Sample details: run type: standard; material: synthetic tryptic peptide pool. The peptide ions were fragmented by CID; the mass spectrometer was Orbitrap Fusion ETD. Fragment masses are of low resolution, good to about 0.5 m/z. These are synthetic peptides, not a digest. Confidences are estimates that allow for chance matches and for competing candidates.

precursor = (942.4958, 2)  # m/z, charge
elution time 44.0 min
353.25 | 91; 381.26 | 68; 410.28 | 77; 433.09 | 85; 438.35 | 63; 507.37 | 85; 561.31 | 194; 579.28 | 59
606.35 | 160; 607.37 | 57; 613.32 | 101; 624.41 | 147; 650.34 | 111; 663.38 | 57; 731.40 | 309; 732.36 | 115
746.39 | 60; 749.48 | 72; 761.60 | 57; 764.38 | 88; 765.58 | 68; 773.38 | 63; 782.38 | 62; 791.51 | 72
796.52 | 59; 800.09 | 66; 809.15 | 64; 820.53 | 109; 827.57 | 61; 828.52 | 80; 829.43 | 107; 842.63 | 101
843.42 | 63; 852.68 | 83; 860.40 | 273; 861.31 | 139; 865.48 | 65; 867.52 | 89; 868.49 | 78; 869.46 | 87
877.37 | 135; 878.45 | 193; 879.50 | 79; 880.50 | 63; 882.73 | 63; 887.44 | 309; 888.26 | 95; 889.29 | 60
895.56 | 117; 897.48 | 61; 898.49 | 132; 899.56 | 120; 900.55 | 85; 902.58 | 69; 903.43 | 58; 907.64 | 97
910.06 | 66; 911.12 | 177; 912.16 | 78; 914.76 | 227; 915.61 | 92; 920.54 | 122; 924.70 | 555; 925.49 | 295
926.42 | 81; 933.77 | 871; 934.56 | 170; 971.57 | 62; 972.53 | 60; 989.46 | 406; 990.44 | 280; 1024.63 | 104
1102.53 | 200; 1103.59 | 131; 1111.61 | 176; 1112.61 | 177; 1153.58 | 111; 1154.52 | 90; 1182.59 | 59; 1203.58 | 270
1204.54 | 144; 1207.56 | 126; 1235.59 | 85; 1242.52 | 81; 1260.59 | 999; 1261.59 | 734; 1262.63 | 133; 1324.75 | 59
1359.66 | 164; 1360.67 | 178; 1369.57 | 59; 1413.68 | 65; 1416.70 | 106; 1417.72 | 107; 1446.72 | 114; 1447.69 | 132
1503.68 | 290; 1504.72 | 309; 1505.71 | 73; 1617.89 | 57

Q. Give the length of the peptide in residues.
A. The peptide is 18 residues long.

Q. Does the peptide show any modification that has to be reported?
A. No, there is none to report.

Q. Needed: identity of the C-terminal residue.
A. R, that is, arginine.

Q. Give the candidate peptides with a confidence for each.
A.
* PGLIGSVGTLEEGIQEER - very likely

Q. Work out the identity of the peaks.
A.
- a(4), 353.25
- b(4), 381.26
- a(5), 410.28
- y(3), 433.09
- b(5), 438.35
- b(6)-H2O, 507.37
- y(4), 561.31
- b(7)-H2O, 606.35
- b(7), 624.41
- b(8)-H2O, 663.38
- y(6), 731.40
- y(6) 13C, 732.36
- b(9)-H2O, 764.38
- b(9), 782.38
- y(15) 2+, 809.15
- y(7), 860.40
- y(7) 13C, 861.31
- y(16) 2+, 865.48
- a(10), 867.52
- b(10), 895.56
- parent-H2O 2+, 933.77
- y(8)-H2O, 971.57
- y(8), 989.46
- y(8) 13C, 990.44
- b(11), 1024.63
- y(9), 1102.53
- y(9) 13C, 1103.59
- b(12), 1153.58
- b(12) 13C, 1154.52
- a(13), 1182.59
- y(10), 1203.58
- y(10) 13C, 1204.54
- y(11), 1260.59
- y(11) 13C, 1261.59
- y(12), 1359.66
- y(13), 1446.72
- y(14), 1503.68
- y(14) 13C, 1504.72

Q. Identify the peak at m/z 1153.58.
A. The ion b(12) accounts for m/z 1153.58: the first 12 residues (PGLIGSVGTLEE), charge 1+.

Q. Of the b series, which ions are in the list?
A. b4, b5, b7, b9, b10, b11 and b12.